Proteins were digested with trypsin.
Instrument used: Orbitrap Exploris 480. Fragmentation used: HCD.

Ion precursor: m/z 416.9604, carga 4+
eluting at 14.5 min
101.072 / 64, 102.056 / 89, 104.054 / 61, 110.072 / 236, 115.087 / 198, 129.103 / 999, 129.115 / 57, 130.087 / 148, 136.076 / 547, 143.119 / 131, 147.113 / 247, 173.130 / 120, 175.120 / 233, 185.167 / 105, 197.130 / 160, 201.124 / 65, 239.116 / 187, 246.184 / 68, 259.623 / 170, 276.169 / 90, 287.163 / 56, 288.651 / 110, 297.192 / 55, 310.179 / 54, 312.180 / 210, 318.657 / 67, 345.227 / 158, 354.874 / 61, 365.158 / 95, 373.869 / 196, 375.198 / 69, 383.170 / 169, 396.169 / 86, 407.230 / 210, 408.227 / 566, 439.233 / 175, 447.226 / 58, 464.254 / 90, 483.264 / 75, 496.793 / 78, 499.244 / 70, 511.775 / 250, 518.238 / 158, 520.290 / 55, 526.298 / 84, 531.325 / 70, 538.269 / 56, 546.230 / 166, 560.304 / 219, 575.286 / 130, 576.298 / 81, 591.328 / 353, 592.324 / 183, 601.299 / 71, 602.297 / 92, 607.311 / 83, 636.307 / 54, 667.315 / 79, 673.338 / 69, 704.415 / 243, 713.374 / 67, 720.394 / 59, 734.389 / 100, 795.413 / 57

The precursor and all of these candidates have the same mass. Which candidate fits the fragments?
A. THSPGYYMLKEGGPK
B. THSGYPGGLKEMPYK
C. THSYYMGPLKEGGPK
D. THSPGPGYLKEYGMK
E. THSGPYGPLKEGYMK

B - THSGYPGGLKEMPYK. Count the b and y ions that match: 5 for A, 14 for B, 3 for C, 3 for D and 6 for E.

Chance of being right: 99%
What each peak is: 129.103 (y1-H2O), 136.076 (Y immonium), 511.775 (y9 2+), 147.113 (y1), 110.072 (H immonium), 560.304 (y10 2+), 407.230 (y3), 373.869 (y10 3+), 239.116 (b2), 383.170 (b4), 546.230 (b5), 518.238 (a5), 130.087 (y1-NH3), 365.158 (b4-H2O), 102.056 (E immonium), 667.315 (y5), 483.264 (y8 2+), 104.054 (M immonium), 447.226 (y12 3+), 795.413 (y6), 538.269 (y4), 310.179 (y2)